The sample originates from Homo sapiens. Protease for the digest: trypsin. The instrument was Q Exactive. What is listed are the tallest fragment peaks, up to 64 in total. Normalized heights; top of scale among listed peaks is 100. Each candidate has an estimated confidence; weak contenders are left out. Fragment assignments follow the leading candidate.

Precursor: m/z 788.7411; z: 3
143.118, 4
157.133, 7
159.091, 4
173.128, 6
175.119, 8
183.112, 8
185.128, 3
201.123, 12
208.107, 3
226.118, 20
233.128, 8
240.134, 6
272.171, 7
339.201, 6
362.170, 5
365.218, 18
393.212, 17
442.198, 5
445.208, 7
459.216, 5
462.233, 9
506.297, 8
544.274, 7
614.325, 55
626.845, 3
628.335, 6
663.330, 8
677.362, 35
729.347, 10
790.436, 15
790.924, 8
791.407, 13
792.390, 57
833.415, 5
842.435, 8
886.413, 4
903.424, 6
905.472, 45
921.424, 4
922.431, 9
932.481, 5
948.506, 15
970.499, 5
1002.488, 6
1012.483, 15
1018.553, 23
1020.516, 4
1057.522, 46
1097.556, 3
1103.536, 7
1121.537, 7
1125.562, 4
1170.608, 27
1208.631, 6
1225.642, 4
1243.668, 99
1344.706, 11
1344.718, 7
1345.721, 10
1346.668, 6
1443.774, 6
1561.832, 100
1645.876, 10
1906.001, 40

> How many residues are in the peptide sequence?
21 residues long.

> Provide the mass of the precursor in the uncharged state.
(m/z − 1.00728) × 3 = 2363.201 Da.

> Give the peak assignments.
y3 +WEK: 462.23
y5 +SK: 677.36
y6 +N[Deamidated]: 792.39
y7 +I: 905.47
y8 +I: 1018.55
y10 +PQ: 1243.67
y11 +T: 1344.72
y12 +V: 1443.77
y14 +TT: 1645.88
y16 +PY: 1906.00
b2 +LS: 201.12
b5 +GSN: 459.22
b9: 921.42
b10 +V: 1020.52
b11 +T: 1121.54
b13 +PQ: 1346.67
y3-NH3: 445.21
y10-H2O: 1225.64
b2-H2O: 183.11
b3-H2O: 240.13
b5-NH3: 442.20
b9-H2O: 903.42
b10-H2O: 1002.49
b11-H2O: 1103.54
a2: 173.13
internal-PQ: 226.12
internal-PQI: 339.20
internal-PYT: 362.17
immonium W: 159.09
y11 isotope: 1345.72

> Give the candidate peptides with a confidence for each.
#1 LSGSNPYTTVTPQIIN[Deamidated]SKWEK (confidence 99%)

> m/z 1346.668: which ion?
Assignment for m/z 1346.668: b13, i.e. the first 13 residues (LSGSNPYTTVTPQ), charge 1+.

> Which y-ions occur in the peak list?
y3, y5, y6, y7, y8, y10, y11, y12, y14 and y16.

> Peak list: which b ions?
b2, b5, b9, b10, b11 and b13.

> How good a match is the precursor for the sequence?
Theory gives m/z 788.7409; the error is then +0.2 ppm.